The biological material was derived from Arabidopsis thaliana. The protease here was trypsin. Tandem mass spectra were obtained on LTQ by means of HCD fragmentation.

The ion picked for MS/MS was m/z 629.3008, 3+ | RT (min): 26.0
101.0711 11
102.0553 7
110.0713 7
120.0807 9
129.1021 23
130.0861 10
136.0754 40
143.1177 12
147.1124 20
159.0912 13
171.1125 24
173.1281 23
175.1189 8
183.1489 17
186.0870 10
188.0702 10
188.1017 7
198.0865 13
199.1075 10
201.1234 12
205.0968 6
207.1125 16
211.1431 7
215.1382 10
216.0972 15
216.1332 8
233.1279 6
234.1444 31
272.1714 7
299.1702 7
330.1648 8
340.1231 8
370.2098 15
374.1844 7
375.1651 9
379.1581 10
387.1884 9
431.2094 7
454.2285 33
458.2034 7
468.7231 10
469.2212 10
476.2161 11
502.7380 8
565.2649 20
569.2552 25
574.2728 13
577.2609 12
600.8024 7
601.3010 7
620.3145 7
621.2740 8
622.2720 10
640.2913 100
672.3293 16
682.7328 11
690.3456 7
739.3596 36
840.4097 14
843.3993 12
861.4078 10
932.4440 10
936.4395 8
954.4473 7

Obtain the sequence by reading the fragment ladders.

The precursor has m/z 629.3008 and charge 3+, which gives a neutral mass of 1884.881 Da.

y ions in order from the C-terminus, measured from water plus a proton (19.018):
y1 147.1124: +128.0946 = K
y2 234.1444: +87.0320 = S
y4 454.2285: +220.0841 = perhaps G + Y (order unknown)
y5 569.2552: +115.0267 = D
y6 640.2913: +71.0361 = A
y7 739.3596: +99.0683 = V
y8 840.4097: +101.0501 = T
y9 954.4473: +114.0376 = N
From the final y ion to the whole peptide (MH+): 931.44 = a stretch that the mass alone does not identify

From a start of one proton (1.007), the b ions read from the N-terminal end:
b2 199.1075: +198.1002 = perhaps P + T (order unknown)
b4 476.2161: +277.1086 = perhaps N + Y (order unknown)
b5 577.2609: +101.0448 = T
b6 690.3456: +113.0847 = L/I
b ion 861.4078: +171.0622 = perhaps G + N (order unknown)
b ion 932.4440: +71.0362 = A

Reading, N- to C-terminus: [gap 198.1002][gap 277.1086]TL[gap 171.0622]ANTVAD[gap 220.0841]SK (unresolved stretches are given as masses). I and L are not distinguished.

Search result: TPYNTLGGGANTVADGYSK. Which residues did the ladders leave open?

198.1002: TP, 198.100 by calculation
277.1086: YN, 277.106 by calculation
171.0622: GGG, 171.064 by calculation
220.0841: GY, 220.085 by calculation
The whole peptide comes to 1884.885 Da, against 1884.881 measured.

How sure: 0.99
Explained peaks: 640.2913 = y6, 136.0754 = Y immonium, 739.3596 = y7, 454.2285 = y4, 234.1444 = y2, 569.2552 = y5, 171.1125 = a2, 173.1281 = internal TV-CO, 129.1021 = y1-H2O, 147.1124 = y1, 672.3293 = b6-H2O, 216.0972 = internal NT, 840.4097 = y8, 198.0865 = internal NT-H2O, 843.3993 = b9-H2O, 577.2609 = b5, 201.1234 = internal TV, 476.2161 = b4, 199.1075 = b2, 215.1382 = internal TL, 469.2212 = y9-H2O^2+i, 130.0861 = y1-NH3, 468.7231 = y9-H2O^2, 186.0870 = internal AN, 932.4440 = b10, 379.1581 = internal YNT, 861.4078 = b9, 387.1884 = internal TVAD, 375.1651 = internal PYN, 936.4395 = y9-H2O, 216.1332 = y2-H2O, 188.1017 = internal NT-CO, 458.2034 = b4-H2O, 954.4473 = y9, 690.3456 = b6